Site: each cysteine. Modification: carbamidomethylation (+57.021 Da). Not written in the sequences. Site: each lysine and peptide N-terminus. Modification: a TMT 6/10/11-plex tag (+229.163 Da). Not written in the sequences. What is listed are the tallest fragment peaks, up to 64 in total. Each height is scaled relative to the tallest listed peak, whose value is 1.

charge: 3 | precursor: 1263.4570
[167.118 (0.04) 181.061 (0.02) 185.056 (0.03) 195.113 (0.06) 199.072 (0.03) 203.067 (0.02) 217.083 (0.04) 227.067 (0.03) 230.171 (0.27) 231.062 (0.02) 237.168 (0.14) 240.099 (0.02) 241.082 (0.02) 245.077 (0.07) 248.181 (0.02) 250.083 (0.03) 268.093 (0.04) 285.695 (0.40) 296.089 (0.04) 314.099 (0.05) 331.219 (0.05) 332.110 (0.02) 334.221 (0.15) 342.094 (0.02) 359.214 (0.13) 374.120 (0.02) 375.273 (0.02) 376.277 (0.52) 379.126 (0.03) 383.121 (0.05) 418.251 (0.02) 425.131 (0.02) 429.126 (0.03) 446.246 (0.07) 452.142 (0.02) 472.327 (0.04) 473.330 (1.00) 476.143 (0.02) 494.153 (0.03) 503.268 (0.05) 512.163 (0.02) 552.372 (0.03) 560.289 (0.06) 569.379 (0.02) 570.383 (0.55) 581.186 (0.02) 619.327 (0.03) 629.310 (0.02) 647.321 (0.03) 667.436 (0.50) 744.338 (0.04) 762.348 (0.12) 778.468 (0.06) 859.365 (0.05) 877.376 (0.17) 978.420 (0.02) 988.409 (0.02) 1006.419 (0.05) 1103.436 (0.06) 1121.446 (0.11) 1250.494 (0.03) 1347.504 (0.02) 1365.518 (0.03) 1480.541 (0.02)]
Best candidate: ESGGSDDEDEDDDDDESS(+79.97)EDS(+79.97)EDEEPPPK (prob. 35%); ESGGSDDEDEDDDDDES(+79.97)SEDS(+79.97)EDEEPPPK (prob. 35%); ESGGSDDEDEDDDDDES(+79.97)S(+79.97)EDSEDEEPPPK (prob. 30%)
Same sequence; the site is what is uncertain.
Protein: Heterochromatin protein 1-binding protein 3 (Hp1bp3, Q3TEA8)
Taxon: Mus musculus
Neutral mass: 3787.349 Da
Matched peaks for the first candidate: 376.277 (y1); 473.330 (y2); 237.168 (y2^2); 570.383 (y3); 285.695 (y3^2); 667.436 (y4); 334.221 (y4^2); 359.214 (b1); 446.246 (b2); 503.268 (b3); 560.289 (b4); 647.321 (b5); 762.348 (b6); 877.376 (b7); 1006.419 (b8); 1121.446 (b9); 1250.494 (b10); 1365.518 (b11); 1480.541 (b12); 552.372 (y3-18); 778.468 (y5-18); 629.310 (b5-18); 744.338 (b6-18); 859.365 (b7-18); 988.409 (b8-18); 1103.436 (b9-18); 1347.504 (b11-18); 331.219 (a1); 418.251 (a2); 619.327 (a5); 978.420 (a8); 167.118 (internal-PP-28); 185.056 (internal-SD-18); 195.113 (internal-PP); 199.072 (internal-ES-18); 203.067 (internal-SD); 217.083 (internal-ES); 227.067 (internal-DE-18); 231.062 (internal-DD); 245.077 (internal-DE); 314.099 (internal-DES-18); 332.110 (internal-DES); 374.120 (internal-EDE); 230.171 (whole tag)

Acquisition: The analysed material came from Mus musculus. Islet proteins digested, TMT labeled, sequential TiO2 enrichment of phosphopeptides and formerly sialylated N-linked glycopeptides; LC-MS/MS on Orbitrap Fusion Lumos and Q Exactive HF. Conditions of this sample: strain: C57BL/6J; material: pancreatic islets.